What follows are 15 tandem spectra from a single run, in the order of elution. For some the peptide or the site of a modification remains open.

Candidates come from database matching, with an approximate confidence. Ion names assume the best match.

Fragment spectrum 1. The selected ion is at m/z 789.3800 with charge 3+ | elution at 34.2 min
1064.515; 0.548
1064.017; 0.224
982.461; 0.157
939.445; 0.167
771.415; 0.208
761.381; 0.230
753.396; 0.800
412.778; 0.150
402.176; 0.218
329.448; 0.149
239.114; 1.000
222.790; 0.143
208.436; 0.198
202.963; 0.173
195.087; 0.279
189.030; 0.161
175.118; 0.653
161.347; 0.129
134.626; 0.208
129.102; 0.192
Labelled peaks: 175.12 -> y1+, 239.11 -> b2+, 402.18 -> b3+, 761.38 -> y12++, 939.45 -> y15++, 1064.52 -> y17++
Top candidate: THYSNIEAN[+0.9840]ESEEVRQFRR (prob. 25%) or THYSNIEANESEEVRQFRR as its M+1 isotope (prob. 15%) or THYSNIEANESEEVRQ[+0.9840]FRR (prob. 15%) or THYSNIEANESEEVRQFR[+0.9840]R (prob. 5%)
Neutral mass: 2365.118 Da

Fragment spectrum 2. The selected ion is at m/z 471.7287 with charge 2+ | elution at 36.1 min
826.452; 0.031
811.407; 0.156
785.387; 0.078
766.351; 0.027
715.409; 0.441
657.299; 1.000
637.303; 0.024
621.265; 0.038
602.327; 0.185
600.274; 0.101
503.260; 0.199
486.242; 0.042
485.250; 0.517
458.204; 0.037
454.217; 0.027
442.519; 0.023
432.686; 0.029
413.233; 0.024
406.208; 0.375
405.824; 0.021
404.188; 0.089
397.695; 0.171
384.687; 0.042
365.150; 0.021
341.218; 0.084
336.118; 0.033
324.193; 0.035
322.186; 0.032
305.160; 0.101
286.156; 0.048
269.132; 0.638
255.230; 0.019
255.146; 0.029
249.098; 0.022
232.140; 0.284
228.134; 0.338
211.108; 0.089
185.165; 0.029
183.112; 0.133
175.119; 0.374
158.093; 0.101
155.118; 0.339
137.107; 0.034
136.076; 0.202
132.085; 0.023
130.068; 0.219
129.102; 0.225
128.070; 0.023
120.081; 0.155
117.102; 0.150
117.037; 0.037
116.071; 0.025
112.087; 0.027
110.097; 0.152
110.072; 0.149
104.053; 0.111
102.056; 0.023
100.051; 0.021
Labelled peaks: 104.05 -> Imm-M, 112.09 -> Imm-R-NH3, 120.08 -> Imm-F, 130.07 -> a1+, 136.08 -> Imm-Y, 158.09 -> y1-NH3+, 175.12 -> y1+, 269.13 -> b2-NH3+, 286.16 -> b2+, 305.16 -> y2-NH3+, 322.19 -> y2+, 336.12 -> int. GDY, 384.69 -> y6-NH3++, 458.20 -> b4+, 485.25 -> y3+, 600.27 -> y4+, 621.27 -> b5+, 657.30 -> y5+, 785.39 -> y6+
Top candidate: [+26.0157]-MKGDYFR (prob. 55%)
Neutral mass: 941.443 Da

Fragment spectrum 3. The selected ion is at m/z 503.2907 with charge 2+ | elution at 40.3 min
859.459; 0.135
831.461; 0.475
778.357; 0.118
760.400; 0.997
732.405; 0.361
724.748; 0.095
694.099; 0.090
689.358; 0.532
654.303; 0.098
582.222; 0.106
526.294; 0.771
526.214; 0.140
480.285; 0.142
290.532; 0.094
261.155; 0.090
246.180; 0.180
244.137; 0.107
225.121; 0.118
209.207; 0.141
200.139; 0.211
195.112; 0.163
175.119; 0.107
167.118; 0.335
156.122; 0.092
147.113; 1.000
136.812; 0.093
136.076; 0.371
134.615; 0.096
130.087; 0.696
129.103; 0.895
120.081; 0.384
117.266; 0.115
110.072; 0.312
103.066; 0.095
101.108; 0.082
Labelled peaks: 101.11 -> Imm-K, 129.10 -> y1-H2O+, 130.09 -> y1-NH3+, 136.08 -> Imm-Y, 147.11 -> y1+, 246.18 -> y2+, 480.29 -> y4+, 526.29 -> b4+, 689.36 -> b5+, 732.41 -> a6+, 760.40 -> b6+, 859.46 -> b7+
Top candidate: [+42.0106]-RVIDYAVK (prob. 75%)
Neutral mass: 1004.567 Da

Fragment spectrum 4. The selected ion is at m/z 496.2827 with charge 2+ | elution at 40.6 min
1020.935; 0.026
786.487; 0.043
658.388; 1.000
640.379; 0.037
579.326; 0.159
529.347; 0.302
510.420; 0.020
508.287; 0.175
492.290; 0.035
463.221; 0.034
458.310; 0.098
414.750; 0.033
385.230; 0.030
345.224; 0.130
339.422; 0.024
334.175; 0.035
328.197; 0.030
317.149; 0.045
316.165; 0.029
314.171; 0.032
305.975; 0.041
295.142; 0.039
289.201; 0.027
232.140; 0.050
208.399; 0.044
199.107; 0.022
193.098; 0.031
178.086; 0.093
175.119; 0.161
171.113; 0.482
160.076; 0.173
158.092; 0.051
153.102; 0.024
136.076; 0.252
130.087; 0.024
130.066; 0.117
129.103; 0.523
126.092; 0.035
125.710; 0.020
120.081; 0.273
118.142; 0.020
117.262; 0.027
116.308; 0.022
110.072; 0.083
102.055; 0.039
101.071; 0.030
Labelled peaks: 102.06 -> Imm-E, 136.08 -> Imm-Y, 158.09 -> y1-NH3+, 171.11 -> int. LG, 175.12 -> y1+, 178.09 -> a1+, 232.14 -> y2+, 314.17 -> int. EAL, 316.17 -> b2-H2O+, 317.15 -> b2-NH3+, 328.20 -> y3-NH3+, 334.18 -> b2+, 345.22 -> y3+, 385.23 -> y7-NH3++, 458.31 -> y4+, 463.22 -> b3+, 529.35 -> y5+, 640.38 -> y6-H2O+, 658.39 -> y6+, 786.49 -> y7+
Top candidate: [+42.0106]-YKEALLGR (prob. 85%)
Backbone bonds with an ion: 7 of 7
Protein's organism: Homo sapiens
Neutral mass: 990.551 Da

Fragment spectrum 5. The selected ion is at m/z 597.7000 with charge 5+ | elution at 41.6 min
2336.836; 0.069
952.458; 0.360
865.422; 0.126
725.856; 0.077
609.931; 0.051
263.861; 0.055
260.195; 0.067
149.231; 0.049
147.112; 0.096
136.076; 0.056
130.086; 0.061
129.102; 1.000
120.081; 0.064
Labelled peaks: 120.08 -> Imm-F, 129.10 -> b2++, 130.09 -> y1-NH3+, 136.08 -> Imm-Y, 147.11 -> y1+, 952.46 -> y15-H2O++
Top candidate: KKPC[+57.0215]ITYGLRGIC[+57.0215]YFFIEVEC[+57.0215]SNK as its M+2 isotope (prob. 45%) or KKPC[+57.0215]ITYGLRGIC[+57.0215]YFFIEVEC[+57.0215]SN[+0.9840]K as its M+1 isotope (prob. 15%)
Neutral mass: 2983.464 Da (M+2 peak)

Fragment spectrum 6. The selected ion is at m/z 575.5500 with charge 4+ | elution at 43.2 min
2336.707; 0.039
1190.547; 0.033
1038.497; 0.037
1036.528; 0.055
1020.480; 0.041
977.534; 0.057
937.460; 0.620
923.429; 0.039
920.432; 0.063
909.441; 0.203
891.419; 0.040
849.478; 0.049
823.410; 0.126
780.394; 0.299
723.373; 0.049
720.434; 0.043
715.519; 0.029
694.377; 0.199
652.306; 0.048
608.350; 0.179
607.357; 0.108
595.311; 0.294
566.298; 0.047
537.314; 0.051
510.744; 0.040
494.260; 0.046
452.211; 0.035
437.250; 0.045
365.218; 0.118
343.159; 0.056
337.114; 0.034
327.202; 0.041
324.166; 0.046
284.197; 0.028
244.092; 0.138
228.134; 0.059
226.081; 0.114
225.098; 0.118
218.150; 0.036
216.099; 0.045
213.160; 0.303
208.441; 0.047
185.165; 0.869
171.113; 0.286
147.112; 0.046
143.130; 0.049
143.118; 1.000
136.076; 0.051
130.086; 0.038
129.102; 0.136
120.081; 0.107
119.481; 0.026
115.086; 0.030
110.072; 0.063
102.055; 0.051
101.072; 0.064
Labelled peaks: 101.07 -> Imm-Q, 102.06 -> Imm-E, 110.07 -> Imm-H, 129.10 -> y1-H2O+, 130.09 -> y1-NH3+, 136.08 -> Imm-Y, 143.12 -> a2+, 147.11 -> y1+, 171.11 -> b2+, 228.13 -> b3+, 244.09 -> int. GDA, 284.20 -> int. GLI, 324.17 -> int. SHV, 437.25 -> int. ISHV, 510.74 -> y9-NH3++, 537.31 -> y4+, 608.35 -> y5+, 723.37 -> y6+, 780.39 -> y7+, 891.42 -> y8-H2O+, 909.44 -> y8+, 923.43 -> y16++, 1020.48 -> y9-NH3+, 1036.53 -> y18++
Top candidate: AVGLISHVLEQN[+0.9840]QEGDAAYRK (prob. 35%) or AVGLISHVLEQNQ[+0.9840]EGDAAYRK (prob. 25%) or AVGLISHVLEQNQEGDAAYRK as its M+1 isotope (prob. 15%) or AVGLISHVLEQ[+0.9840]NQEGDAAYRK (prob. 10%)
Protein's organism: Homo sapiens
Neutral mass: 2298.171 Da

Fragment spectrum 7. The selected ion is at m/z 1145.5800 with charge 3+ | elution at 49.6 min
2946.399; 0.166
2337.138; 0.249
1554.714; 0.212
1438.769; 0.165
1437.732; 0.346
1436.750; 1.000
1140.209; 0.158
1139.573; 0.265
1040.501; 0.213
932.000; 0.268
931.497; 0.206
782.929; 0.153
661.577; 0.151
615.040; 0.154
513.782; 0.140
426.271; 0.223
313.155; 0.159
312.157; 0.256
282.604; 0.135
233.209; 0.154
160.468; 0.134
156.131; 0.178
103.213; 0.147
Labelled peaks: 312.16 -> int. PVD, 313.16 -> b3+, 426.27 -> int. PSLK, 782.93 -> y14++, 931.50 -> y17++, 932.00 -> y17++ M+1, 1040.50 -> y9+, 1139.57 -> y10+, 1436.75 -> y13+, 1554.71 -> b14-NH3+
Top candidate: QSPVDIDTHTAKYDPSLKPLSVSYDQATSLR as its M+2 isotope (prob. 50%) or Q[+0.9840]SPVDIDTHTAKYDPSLKPLSVSYDQATSLR as its M+1 isotope (prob. 10%)
Neutral mass: 3433.718 Da (M+2 peak)

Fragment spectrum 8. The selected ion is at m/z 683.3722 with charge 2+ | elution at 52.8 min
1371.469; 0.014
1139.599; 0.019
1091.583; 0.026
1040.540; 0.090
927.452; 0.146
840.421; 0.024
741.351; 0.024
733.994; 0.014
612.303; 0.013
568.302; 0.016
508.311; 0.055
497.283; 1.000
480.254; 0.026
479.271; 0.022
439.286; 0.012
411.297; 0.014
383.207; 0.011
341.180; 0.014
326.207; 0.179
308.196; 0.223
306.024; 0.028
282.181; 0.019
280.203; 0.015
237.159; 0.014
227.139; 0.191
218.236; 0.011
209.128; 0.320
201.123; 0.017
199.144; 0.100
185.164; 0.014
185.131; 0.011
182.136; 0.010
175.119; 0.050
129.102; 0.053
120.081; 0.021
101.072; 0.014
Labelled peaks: 101.07 -> Imm-Q, 175.12 -> y1+, 199.14 -> a2+, 201.12 -> int. IS, 209.13 -> b2-H2O+, 227.14 -> b2+, 308.20 -> b3-H2O+, 326.21 -> b3+, 383.21 -> y3-NH3+, 479.27 -> y4-H2O+, 480.25 -> y4-NH3+, 497.28 -> y4+, 508.31 -> b5-H2O+, 612.30 -> y5+, 741.35 -> y6+, 840.42 -> y7+, 927.45 -> y8+, 1040.54 -> y9+, 1139.60 -> y10+
Top candidate: [+26.0157]-LSVISVEDPPQR (prob. 85%)
Backbone bonds with an ion: 8 of 11
Protein's organism: Homo sapiens
Neutral mass: 1364.730 Da

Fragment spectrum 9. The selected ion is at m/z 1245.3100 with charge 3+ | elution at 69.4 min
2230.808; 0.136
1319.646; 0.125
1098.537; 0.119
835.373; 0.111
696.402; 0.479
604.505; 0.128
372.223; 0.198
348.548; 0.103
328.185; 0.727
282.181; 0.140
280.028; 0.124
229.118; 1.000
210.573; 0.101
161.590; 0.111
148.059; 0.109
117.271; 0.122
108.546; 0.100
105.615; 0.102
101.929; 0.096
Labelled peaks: 229.12 -> b2+, 282.18 -> int. LPA, 328.19 -> b3+, 372.22 -> y3+, 696.40 -> y6+
Top candidate: VEVLPALTDNYM[+15.9949]YLVIDDETKEAAIVDPVQPQK as its M+1 isotope (prob. 55%)
Neutral mass: 3732.908 Da (M+1 peak)

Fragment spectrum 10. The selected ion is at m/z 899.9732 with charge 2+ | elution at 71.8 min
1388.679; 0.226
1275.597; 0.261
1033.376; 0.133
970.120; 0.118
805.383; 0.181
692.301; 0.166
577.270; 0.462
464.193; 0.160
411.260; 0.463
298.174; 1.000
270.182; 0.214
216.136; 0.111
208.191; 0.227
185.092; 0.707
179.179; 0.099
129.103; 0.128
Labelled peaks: 185.09 -> b2+, 270.18 -> a3+, 298.17 -> b3+, 411.26 -> b4+, 464.19 -> y3+, 577.27 -> y4+, 692.30 -> y5+, 805.38 -> y6+, 1275.60 -> y10+, 1388.68 -> y11+
Top candidate: [+26.0157]-TGIILNNELLDLC[+57.0215]ER (prob. 85%)
Backbone bonds with an ion: 8 of 14
Protein's organism: Homo sapiens
Neutral mass: 1797.932 Da

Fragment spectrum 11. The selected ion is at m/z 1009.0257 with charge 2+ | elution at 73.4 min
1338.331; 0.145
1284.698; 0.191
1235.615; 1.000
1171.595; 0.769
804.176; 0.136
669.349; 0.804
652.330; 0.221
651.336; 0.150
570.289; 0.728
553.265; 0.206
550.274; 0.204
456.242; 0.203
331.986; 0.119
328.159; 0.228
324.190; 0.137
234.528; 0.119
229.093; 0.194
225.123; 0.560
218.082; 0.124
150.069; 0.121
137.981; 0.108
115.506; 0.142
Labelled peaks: 225.12 -> b2-H2O+, 229.09 -> int. NN, 324.19 -> b3-H2O+, 456.24 -> b4+, 550.27 -> y4+, 553.27 -> b5-NH3+, 570.29 -> b5+, 651.34 -> b6-H2O+, 652.33 -> b6-NH3+, 669.35 -> b6+, 1235.62 -> y10+, 1284.70 -> y11-CH4SO+
Top candidate: [+42.0106]-ISVNNVLPVFDNLM[+15.9949]QQK (prob. 35%)
Neutral mass: 2016.037 Da

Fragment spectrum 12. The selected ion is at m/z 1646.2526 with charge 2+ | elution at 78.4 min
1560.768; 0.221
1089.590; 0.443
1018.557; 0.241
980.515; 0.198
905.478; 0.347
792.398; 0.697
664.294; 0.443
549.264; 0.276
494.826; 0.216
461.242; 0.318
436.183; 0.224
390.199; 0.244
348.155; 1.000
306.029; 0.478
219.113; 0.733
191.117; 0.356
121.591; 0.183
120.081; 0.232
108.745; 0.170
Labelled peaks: 120.08 -> Imm-F, 191.12 -> a2+, 219.11 -> b2+, 348.16 -> b3+, 390.20 -> int. FEL, 436.18 -> y3+, 461.24 -> b4+, 549.26 -> y4+, 664.29 -> y5+, 792.40 -> y6+, 905.48 -> y7+, 1018.56 -> y8+, 1089.59 -> y9+, 1560.77 -> y13+
Top candidate: AFELYDQDGN[+0.9840]GYIDENELDALLKDLC[+57.0215]EK (prob. 55%) or AFELYDQDGNGYIDENELDALLKDLC[+57.0215]EK as its M+1 isotope (prob. 25%) or AFELYDQDGNGYIDEN[+0.9840]ELDALLKDLC[+57.0215]EK (prob. 5%)
Protein's organism: Homo sapiens
Neutral mass: 3290.491 Da

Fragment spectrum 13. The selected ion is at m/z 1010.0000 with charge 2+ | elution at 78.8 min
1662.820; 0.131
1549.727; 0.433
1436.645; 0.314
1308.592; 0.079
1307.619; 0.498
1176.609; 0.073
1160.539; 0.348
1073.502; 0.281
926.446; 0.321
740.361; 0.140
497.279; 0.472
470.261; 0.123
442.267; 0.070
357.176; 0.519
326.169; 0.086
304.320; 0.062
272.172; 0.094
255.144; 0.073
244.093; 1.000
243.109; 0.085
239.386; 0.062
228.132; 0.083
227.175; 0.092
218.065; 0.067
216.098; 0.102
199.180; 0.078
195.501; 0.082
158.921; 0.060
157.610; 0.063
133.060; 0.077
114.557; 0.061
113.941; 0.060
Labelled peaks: 199.18 -> int. LL-CO, 216.10 -> a2+, 227.18 -> int. LL, 244.09 -> b2+, 255.14 -> y2-NH3+, 272.17 -> y2+, 357.18 -> b3+, 442.27 -> a4+, 470.26 -> b4+, 497.28 -> y4+, 740.36 -> y6+, 926.45 -> y7+, 1073.50 -> y8+, 1160.54 -> y9+, 1307.62 -> y10+, 1436.65 -> y11+, 1549.73 -> y12+, 1662.82 -> y13+
Top candidate: N[+0.9840]QLLLEFSFWNEPQPR (prob. 65%) or NQ[+0.9840]LLLEFSFWNEPQPR (prob. 30%)
Protein's organism: Homo sapiens
Neutral mass: 2017.985 Da

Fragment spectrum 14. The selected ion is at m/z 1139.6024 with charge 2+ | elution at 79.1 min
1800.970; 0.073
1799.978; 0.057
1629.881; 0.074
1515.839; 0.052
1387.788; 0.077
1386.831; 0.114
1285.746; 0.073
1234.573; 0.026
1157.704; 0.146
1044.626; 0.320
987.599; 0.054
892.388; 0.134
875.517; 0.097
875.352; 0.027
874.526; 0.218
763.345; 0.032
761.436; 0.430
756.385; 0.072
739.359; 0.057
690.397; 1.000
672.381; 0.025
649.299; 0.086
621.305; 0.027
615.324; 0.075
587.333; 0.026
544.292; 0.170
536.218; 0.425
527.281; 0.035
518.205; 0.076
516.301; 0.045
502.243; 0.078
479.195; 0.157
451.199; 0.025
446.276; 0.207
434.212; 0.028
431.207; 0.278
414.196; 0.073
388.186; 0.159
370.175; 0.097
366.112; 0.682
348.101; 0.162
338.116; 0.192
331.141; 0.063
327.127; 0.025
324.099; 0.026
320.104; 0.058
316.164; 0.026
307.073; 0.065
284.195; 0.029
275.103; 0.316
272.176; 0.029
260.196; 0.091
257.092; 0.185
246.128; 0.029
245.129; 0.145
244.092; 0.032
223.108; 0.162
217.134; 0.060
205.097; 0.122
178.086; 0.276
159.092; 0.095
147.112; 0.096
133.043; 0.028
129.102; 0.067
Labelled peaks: 129.10 -> y1-H2O+, 133.04 -> Imm-C(cam), 147.11 -> y1+, 159.09 -> Imm-W, 178.09 -> a1+, 217.13 -> int. PF-CO, 244.09 -> int. NE, 245.13 -> int. PF, 260.20 -> y2+, 284.20 -> int. IGL, 316.16 -> int. APF, 331.14 -> int. C[+57.0215]IG, 338.12 -> a2+, 348.10 -> b2-H2O+, 366.11 -> b2+, 414.20 -> int. GLNE, 431.21 -> int. PFW, 446.28 -> y3+, 451.20 -> a3+, 479.20 -> b3+, 502.24 -> int. APFW, 518.21 -> b4-H2O+, 536.22 -> b4+, 544.29 -> int. PFWL, 621.31 -> a5+, 649.30 -> b5+, 690.40 -> y5+, 761.44 -> y6+, 763.35 -> b6+, 874.53 -> y7+, 875.35 -> b7-NH3+, 892.39 -> b7+, 987.60 -> y8+, 1044.63 -> y9+, 1157.70 -> y10+, 1234.57 -> b10+, 1285.75 -> y11+, 1386.83 -> y12+, 1515.84 -> y13+, 1629.88 -> y14+, 1799.98 -> y16+, 1800.97 -> y16+ M+1
Top candidate: [+42.0106]-YC[+57.0215]IGLNETQLGIIAPFWLK (prob. 90%)
Backbone bonds with an ion: 16 of 18
Protein's organism: Homo sapiens
Neutral mass: 2277.190 Da

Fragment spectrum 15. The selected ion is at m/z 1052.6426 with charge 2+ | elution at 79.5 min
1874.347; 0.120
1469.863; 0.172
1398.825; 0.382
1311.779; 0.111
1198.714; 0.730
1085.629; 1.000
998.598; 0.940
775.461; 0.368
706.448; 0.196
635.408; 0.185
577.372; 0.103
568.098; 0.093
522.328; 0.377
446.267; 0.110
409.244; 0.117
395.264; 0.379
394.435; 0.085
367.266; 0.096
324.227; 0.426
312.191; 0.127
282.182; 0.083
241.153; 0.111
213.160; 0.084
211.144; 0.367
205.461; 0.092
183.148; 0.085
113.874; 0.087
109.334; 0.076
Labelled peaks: 183.15 -> int. PL-CO, 211.14 -> int. PL, 213.16 -> a2+, 241.15 -> b2+, 282.18 -> int. LAP, 312.19 -> b3+, 324.23 -> int. PLL, 395.26 -> int. LAPL, 409.24 -> b4+, 446.27 -> y4+, 522.33 -> b5+, 635.41 -> b6+, 706.45 -> b7+, 775.46 -> b8-H2O+, 998.60 -> y10+, 1085.63 -> y11+, 1198.71 -> y12+, 1311.78 -> y13+, 1398.83 -> y14+, 1469.86 -> y15+
Top candidate: [+26.0157]-TLAPLLASLLSPGSVLVLSAR (prob. 85%)
Backbone bonds with an ion: 11 of 20
Protein's organism: Homo sapiens
Neutral mass: 2103.271 Da

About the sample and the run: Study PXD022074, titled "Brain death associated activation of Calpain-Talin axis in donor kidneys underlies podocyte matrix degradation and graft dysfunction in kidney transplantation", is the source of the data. The origin of the sample is Homo sapiens. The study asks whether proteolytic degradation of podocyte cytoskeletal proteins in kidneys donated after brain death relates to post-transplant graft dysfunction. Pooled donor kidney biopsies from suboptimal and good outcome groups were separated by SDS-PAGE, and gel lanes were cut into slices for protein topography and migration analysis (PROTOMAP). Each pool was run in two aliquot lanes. Sample conditions: run type: fraction series; material: kidney cortex biopsy, pooled; fraction: gel slice 18. Protease for the digest: trypsin. Instrument = Q Exactive HF.